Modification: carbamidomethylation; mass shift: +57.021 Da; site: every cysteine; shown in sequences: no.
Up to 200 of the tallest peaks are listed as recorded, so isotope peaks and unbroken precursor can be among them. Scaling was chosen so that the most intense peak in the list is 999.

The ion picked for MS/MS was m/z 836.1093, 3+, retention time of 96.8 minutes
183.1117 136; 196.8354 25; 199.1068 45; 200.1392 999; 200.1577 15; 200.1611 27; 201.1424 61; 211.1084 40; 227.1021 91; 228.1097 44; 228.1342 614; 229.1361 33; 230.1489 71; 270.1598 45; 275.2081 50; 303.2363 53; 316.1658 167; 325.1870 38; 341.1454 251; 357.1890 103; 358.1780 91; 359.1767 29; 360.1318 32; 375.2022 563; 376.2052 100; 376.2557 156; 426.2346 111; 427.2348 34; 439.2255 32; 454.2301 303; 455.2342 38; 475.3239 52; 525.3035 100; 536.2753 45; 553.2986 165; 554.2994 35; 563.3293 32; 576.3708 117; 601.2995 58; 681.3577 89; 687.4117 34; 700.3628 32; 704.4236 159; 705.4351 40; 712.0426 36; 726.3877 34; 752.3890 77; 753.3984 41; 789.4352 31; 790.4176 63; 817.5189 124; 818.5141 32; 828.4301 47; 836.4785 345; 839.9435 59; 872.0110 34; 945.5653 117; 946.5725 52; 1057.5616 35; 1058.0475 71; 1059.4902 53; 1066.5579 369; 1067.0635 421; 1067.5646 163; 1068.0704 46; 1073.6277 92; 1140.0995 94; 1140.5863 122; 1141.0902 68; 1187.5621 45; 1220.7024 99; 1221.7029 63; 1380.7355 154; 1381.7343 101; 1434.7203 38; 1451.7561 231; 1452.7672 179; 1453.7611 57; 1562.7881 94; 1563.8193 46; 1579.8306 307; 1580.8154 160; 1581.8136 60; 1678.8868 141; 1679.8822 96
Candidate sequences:
1) NLFPENLVQACFQQIQTVTKK (0.99)
Modifications: only the fixed ones | Formula: C112H180N30O33S | Calculated monoisotopic mass: 2505.3050 Da | Precursor error: +0.4 ppm | Intensity explained: 78% | Cleavages seen: 16 of 20 | Residues the ladder does not order: N1-L2, P4-E5, N6-L7
Ions assigned:
y2: 275.2081
y3: 376.2557
y4: 475.3239
y5: 576.3708
y6: 704.4236
y7: 817.5189
y8: 945.5653
y9: 1073.6277
y10: 1220.7024
y11: 1380.7355
y12: 1451.7561
y12^2+: 726.3877
y13: 1579.8306
y13^2+: 790.4176
y14: 1678.8868
y14^2+: 839.9435
y18^2+: 1066.5579
y19^2+: 1140.0995
b2: 228.1342
b3: 375.2022
b5: 601.2995
b7: 828.4301
y6-17: 687.4117
y12-17: 1434.7203
y13-17: 1562.7881
y18-18^2+: 1057.5616
y18-17^2+: 1058.0475
b2-17: 211.1084
b3-18: 357.1890
b3-17: 358.1780
a2: 200.1392
PE-28 internal: 199.1068
PE internal: 227.1021
TK internal: 230.1489
PEN internal: 341.1454
QAC internal: 360.1318
PENL internal: 454.2301
PENLV internal: 553.2986
PENLVQ internal: 681.3577
a2 isotope: 201.1424
b2 isotope: 229.1361
b3 isotope: 376.2052
PENL internal isotope: 455.2342
PENLV internal isotope: 554.2994
y8 isotope: 946.5725
y18^2+ isotope: 1067.0635
y18^2+ 2nd isotope: 1067.5646
y18^2+ 3rd isotope: 1068.0704
y10 isotope: 1221.7029
y11 isotope: 1381.7343
y12 isotope: 1452.7672
y12 2nd isotope: 1453.7611
y14 isotope: 1679.8822

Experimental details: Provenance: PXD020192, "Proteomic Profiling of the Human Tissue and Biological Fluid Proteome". Sample species: Homo sapiens. Sample conditions: material: medulla oblongata; clinical group: normal. Enzyme: trypsin. Spectra were acquired by HCD fragmentation; the instrument was Q Exactive HF.